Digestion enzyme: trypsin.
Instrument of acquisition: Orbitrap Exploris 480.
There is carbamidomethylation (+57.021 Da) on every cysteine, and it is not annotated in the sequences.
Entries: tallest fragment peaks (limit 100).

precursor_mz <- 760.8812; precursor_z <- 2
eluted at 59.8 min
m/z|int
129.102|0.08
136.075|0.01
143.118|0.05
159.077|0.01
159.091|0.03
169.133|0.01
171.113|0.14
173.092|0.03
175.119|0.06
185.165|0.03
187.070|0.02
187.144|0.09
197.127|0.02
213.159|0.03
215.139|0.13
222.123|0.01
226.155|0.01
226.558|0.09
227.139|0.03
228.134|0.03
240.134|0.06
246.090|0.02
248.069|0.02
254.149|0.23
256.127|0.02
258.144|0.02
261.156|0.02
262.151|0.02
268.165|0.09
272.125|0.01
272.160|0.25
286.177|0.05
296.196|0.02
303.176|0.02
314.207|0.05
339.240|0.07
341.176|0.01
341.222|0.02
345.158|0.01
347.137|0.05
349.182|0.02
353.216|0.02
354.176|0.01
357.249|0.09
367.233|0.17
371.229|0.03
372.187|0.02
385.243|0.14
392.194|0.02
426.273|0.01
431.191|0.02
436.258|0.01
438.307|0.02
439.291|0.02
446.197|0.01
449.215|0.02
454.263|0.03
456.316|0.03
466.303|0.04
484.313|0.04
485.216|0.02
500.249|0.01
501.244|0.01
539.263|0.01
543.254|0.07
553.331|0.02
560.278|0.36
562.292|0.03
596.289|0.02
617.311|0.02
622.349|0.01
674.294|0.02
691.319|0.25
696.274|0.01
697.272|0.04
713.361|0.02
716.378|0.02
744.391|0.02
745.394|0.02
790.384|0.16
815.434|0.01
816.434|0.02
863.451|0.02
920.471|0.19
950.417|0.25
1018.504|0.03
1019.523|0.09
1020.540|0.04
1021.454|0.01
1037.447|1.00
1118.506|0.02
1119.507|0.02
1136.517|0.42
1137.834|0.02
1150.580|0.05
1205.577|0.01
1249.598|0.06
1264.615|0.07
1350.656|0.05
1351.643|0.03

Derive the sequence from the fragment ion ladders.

Precursor: m/z 760.8812; charge: 2+; neutral mass: 1519.748 Da.

From a start of water plus a proton (19.018), the y ions read from the C-terminal end:
y1 175.119: +156.101 = R
y2 262.151: +87.032 = S
y3 349.182: +87.031 = S
y5 560.278: +211.096 = a gap (could be N + P, in either order)
y6 691.319: +131.041 = M
y7 790.384: +99.065 = V
y8 950.417: +160.033 = C(+57.02)
y9 1037.447: +87.030 = S
y10 1136.517: +99.070 = V
y11 1249.598: +113.081 = L/I
y12 1350.656: +101.058 = T
Going from the last y ion to the whole peptide (MH+): 170.10 = a gap (could be A + V, or G + L/I, in either order)

In the b series, reading runs from the N-terminus and begins at a proton (1.007):
b2 171.113: +170.106 = a gap (could be A + V, or G + L/I, in either order)
b3 272.160: +101.047 = T
b4 385.243: +113.083 = L/I
b5 484.313: +99.070 = V

Putting the steps together: <170.106>TLVSCVM<211.096>SSR. This is not a full sequence. L is written for L/I.

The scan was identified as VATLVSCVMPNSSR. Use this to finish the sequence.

170.106 Da is VA, whose residues add up to 170.106.
211.096 Da is PN, whose residues add up to 211.096.
The peptide's calculated mass is 1519.749 Da.

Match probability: 0.99
Ions assigned: a2 (143.118) | b2 (171.113) | internal AT (173.092) | y1 (175.119) | internal LV-CO (185.165) | internal TL-CO (187.144) | internal TL-H2O (197.127) | internal LV (213.159) | internal TL (215.139) | internal SC (248.069) | b3-H2O (254.149) | y2 (262.151) | internal ATL-H2O (268.165) | b3 (272.160) | internal ATL (286.177) | internal TLV-H2O (296.196) | internal TLV (314.207) | internal VSC (347.137) | y3 (349.182) | a4 (357.249) | b4-H2O (367.233) | b4 (385.243) | y4-NH3 (446.197) | a5 (456.316) | b5-H2O (466.303) | b5 (484.313) | y5-NH3 (543.254) | b6-H2O (553.331) | y5 (560.278) | y6-NH3 (674.294) | y6 (691.319) | b7-H2O (713.361) | y7 (790.384) | y8 (950.417) | y9 (1037.447) | y10-H2O (1118.506) | y10-H2O+i (1119.507) | y10 (1136.517) | y11 (1249.598) | y12 (1350.656)